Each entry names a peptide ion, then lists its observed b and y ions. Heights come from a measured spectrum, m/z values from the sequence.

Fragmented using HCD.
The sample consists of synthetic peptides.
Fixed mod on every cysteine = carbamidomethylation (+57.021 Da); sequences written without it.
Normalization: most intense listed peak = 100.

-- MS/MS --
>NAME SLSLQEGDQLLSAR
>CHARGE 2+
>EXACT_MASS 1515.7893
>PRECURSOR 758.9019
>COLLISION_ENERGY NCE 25
175.1190 / 11 = y1
201.1234 / 45 = b2
246.1561 / 17 = y2
288.1554 / 44 = b3
333.1881 / 82 = y3
401.2395 / 13 = b4
446.2722 / 33 = y4
529.2980 / 15 = b5
558.7858 / 31 = y10++
559.3562 / 17 = y5
615.3279 / 24 = y11++
658.3406 / 16 = b6
658.8439 / 30 = y12++
687.4148 / 17 = y6
715.3859 / 3 = y13++
802.4418 / 14 = y7
830.3890 / 3 = b8
859.4632 / 97 = y8
958.4476 / 3 = b9
988.5058 / 100 = y9
1071.5317 / 8 = b10
1116.5643 / 67 = y10
1184.6157 / 6 = b11
1229.6484 / 11 = y11
1271.6478 / 2 = b12
1316.6804 / 20 = y12

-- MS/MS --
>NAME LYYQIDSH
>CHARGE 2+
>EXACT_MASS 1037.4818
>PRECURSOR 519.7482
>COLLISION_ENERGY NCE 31
156.0768 / 41 = y1
243.1088 / 50 = y2
277.1547 / 36 = b2
358.1357 / 43 = y3
381.6745 / 5 = y6++
440.2180 / 6 = b3
471.2198 / 45 = y4
568.2766 / 7 = b4
599.2784 / 19 = y5
762.3417 / 100 = y6
925.4050 / 25 = y7

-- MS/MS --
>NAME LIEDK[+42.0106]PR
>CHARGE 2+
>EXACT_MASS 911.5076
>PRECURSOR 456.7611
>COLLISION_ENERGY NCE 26
175.1190 / 6 = y1
227.1754 / 15 = b2
272.1717 / 6 = y2
400.2191 / 5 = y6++
442.2773 / 8 = y3
557.3042 / 17 = y4
686.3468 / 100 = y5
799.4308 / 11 = y6

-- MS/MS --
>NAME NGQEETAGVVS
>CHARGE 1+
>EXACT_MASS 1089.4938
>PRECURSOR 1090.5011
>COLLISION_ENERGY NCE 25
300.1302 / 14 = b3
429.1729 / 16 = b4
432.2453 / 2 = y5
533.2930 / 11 = y6
558.2155 / 22 = b5
659.2631 / 22 = b6
662.3356 / 5 = y7
730.3002 / 36 = b7
787.3217 / 41 = b8
791.3781 / 3 = y8
886.3901 / 100 = b9
985.4585 / 52 = b10

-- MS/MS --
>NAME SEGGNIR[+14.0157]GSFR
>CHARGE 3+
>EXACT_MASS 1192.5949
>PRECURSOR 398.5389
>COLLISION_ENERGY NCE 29
175.1190 / 4 = y1
217.0819 / 6 = b2
318.6824 / 1 = y5++
375.2245 / 2 = y6++
432.2459 / 1 = y7++
460.7567 / 6 = y8++
466.2408 / 6 = y4
489.2674 / 100 = y9++
553.7887 / 15 = y10++

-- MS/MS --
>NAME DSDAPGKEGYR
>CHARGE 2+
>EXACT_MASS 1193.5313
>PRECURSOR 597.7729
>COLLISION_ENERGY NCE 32
175.1190 / 5 = y1
203.0663 / 9 = b2
318.0932 / 55 = b3
326.6743 / 2 = y5++
355.1850 / 2 = y6++
389.1303 / 12 = b4
395.2037 / 12 = y3
403.7114 / 80 = y7++
439.2299 / 32 = y8++
496.7434 / 7 = y9++
524.2463 / 13 = y4
540.2595 / 12 = y10++
652.3413 / 5 = y5
709.3628 / 21 = y6
800.3421 / 2 = b8
806.4155 / 100 = y7
877.4526 / 8 = y8
992.4796 / 5 = y9

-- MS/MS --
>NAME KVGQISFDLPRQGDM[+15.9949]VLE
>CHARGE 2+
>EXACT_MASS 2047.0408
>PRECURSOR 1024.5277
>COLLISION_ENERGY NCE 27
526.3348 / 50 = b5
771.4072 / 67 = b14++
844.9249 / 17 = b15++
875.4622 / 100 = b8
894.4591 / 50 = b16++
951.0011 / 100 = b17++
988.5462 / 50 = b9
1060.5092 / 67 = y9
1173.5933 / 50 = y10